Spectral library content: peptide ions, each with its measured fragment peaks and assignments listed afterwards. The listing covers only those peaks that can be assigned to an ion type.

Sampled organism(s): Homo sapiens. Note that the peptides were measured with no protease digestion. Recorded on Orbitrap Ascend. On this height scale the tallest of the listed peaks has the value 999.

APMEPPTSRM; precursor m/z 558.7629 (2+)
(688.346, 999) "y6"
(1045.489, 327) "y9"
(948.428, 238) "y8"
(817.387, 209) "y7"
(429.183, 139) "b4"
(344.677, 120) "y6(2+)"
(358.145, 110) "internal PME"
(141.102, 98) "a2"
(591.294, 59) "y5"
(169.098, 53) "b2"
(401.185, 52) "a4"
ID confidence: 99%